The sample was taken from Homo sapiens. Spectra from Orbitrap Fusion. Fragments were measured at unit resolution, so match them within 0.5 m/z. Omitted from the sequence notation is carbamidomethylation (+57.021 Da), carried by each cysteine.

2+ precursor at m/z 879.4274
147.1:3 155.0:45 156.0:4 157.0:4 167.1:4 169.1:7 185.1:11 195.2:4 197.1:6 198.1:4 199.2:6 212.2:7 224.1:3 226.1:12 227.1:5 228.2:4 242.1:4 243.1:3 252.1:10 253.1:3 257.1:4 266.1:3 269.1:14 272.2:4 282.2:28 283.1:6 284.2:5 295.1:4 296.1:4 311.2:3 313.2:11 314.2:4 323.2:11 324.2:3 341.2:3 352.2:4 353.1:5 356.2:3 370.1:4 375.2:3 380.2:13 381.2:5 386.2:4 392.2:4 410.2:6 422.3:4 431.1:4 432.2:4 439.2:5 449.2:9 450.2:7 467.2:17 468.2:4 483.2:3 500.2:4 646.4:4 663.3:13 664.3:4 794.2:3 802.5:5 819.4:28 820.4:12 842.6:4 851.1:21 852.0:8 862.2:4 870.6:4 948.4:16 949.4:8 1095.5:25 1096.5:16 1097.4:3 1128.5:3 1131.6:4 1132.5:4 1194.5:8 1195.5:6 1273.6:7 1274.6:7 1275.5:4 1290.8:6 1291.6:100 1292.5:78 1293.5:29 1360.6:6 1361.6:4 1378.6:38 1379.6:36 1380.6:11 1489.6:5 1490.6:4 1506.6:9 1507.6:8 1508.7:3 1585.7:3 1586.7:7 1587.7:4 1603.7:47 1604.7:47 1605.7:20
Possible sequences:
1. GPPQSPVFEGVYNNSR[+10.0083] (prob. 0.99)
Monoisotopic mass: 1756.8408 Da
Precursor error: -0.3 ppm
Explained intensity: 64%
Cleavages seen: 12 of 15
From protein: Ataxin-2-like protein (ATXN2L, Q8WWM7)
Protein positions: 107-122
Species: Homo sapiens
Neutral mass: 1756.840 Da
Stretches of unproven order: V7-F8, G10-Y12
Annotated peaks: [(155.0, "b2"), (167.1, "y1-H2O"), (185.1, "y1"), (224.1, "a3"), (252.1, "b3"), (272.2, "y2"), (352.2, "a4"), (380.2, "b4"), (386.2, "y3"), (439.2, "a5"), (449.2, "b5-H2O"), (467.2, "b5"), (468.2, "b5 isotope"), (483.2, "y4-NH3"), (500.2, "y4"), (663.3, "y5 or b7"), (819.4, "y7"), (820.4, "y7 isotope"), (851.1, "y15^2"), (948.4, "y8"), (949.4, "y8 isotope"), (1095.5, "y9 or b11"), (1194.5, "y10"), (1195.5, "y10 isotope"), (1273.6, "y11-H2O"), (1291.6, "y11"), (1292.5, "y11 isotope"), (1360.6, "y12-H2O"), (1378.6, "y12"), (1379.6, "y12 isotope"), (1489.6, "y13-NH3"), (1490.6, "y13-NH3 isotope"), (1506.6, "y13"), (1507.6, "y13 isotope"), (1585.7, "y14-H2O"), (1586.7, "y14-NH3"), (1587.7, "y14-NH3 isotope"), (1603.7, "y14"), (1604.7, "y14 isotope")]